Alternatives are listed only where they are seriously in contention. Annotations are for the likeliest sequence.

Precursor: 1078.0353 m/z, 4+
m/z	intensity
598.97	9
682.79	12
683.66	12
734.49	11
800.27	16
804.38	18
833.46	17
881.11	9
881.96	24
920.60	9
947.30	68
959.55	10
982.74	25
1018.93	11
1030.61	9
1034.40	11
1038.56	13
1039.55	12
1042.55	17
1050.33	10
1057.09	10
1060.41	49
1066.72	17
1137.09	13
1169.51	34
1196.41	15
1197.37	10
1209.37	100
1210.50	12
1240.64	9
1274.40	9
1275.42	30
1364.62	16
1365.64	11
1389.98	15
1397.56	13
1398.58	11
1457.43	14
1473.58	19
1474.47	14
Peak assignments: 1209.37: y21^2, 947.30: b16^2, 1169.51: y32^3, 1473.58: y26^2, 804.38: b5, 800.27: y6, 1364.62: b11, 1137.09: y31^3, 1397.56: y11, 682.79: b11^2, 1365.64: b11 13C, 1398.58: y11 13C, 1050.33: y8, 1274.40: y22^2, 598.97: b9^2
First choice: [TMT6plex]-RPSYAPPPTPAPATQMPSTPGFVGYNPYSHLAYNNYR
ID confidence: highly likely
Modified residues: a TMT 6/10/11-plex tag on the N-terminus | Calculated monoisotopic mass: 4308.1054 Da | Share of listed intensity explained: 48% | Bond coverage: 9 of 36 | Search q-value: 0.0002 | Observed mass: 4308.112 Da | Residues whose order the peaks leave open: R1-A5, P7-T9, P10-A11, P12-Q15, P17-N26, P27-S29, H30-L31, A32-R37

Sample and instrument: Biological source: Homo sapiens. Recorded for this sample: run type: fraction series; material: hiPSC-derived pancreatic endocrine cells and adult pancreatic islets (mixed in TMT pool); extract: basic pH reversed-phase peptide fraction. The proteins underwent trypsin digestion. Data were collected with CID fragmentation on Orbitrap Fusion. Fragment m/z values are accurate only to about 0.5.